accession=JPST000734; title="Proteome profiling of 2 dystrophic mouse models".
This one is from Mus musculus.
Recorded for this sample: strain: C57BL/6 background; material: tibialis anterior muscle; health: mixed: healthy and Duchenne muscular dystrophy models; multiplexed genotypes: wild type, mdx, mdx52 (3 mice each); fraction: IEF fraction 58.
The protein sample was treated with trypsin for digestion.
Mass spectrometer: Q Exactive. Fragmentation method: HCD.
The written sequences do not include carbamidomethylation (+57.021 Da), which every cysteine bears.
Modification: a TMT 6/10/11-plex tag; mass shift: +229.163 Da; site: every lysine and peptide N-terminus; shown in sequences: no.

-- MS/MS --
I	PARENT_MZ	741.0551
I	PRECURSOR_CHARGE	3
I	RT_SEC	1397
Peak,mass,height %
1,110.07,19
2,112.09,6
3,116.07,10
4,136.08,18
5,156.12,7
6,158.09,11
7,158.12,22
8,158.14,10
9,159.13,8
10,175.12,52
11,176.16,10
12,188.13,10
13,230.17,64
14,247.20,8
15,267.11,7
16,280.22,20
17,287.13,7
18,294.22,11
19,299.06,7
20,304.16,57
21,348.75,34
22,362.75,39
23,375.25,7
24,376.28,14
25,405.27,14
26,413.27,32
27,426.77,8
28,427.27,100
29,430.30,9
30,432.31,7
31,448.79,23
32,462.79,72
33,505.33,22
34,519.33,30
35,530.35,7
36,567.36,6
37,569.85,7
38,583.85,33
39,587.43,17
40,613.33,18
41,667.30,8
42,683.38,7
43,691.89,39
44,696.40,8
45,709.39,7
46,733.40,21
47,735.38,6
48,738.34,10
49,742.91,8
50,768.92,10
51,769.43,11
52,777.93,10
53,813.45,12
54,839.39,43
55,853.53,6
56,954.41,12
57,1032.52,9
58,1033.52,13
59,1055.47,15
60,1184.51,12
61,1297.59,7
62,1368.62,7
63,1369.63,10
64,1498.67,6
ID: KHEAIETDTAAYEER, probability 99%
Modified residues: only the fixed ones | Chemical formula: C90[13C]8H155N23[15N]2O33 | Precursor mass error: +0.3 ppm | Bond coverage: 13 of 14 | From protein: Spectrin beta chain, erythrocytic (Sptb, P15508) | Organism: Mus musculus | Precursor neutral mass: 2220.143 Da
Peak assignments: 110.07 -> imm(H); 112.09 -> imm(R-NH3); 136.08 -> imm(Y); 158.09 -> y1-NH3+; 175.12 -> y1+; 230.17 -> cleaved tag; 267.11 -> int(HE); 287.13 -> y2-NH3+; 294.22 -> b1++; 304.16 -> y2+; 362.75 -> b2++; 427.27 -> b3++; 462.79 -> b4++; 519.33 -> b5++; 583.85 -> b6++; 587.43 -> b1+; 667.30 -> y5+; 691.89 -> b8++; 733.40 -> b9-H2O++; 735.38 -> precursor-NH3+++; 738.34 -> y6+; 768.92 -> b10-H2O++; 769.43 -> b10-H2O++ 13C; 777.93 -> b10++; 813.45 -> b11++; 839.39 -> y7+; 853.53 -> b3+; 954.41 -> y8+; 1055.47 -> y9+; 1184.51 -> y10+; 1297.59 -> y11+; 1368.62 -> y12+; 1369.63 -> y12+ 13C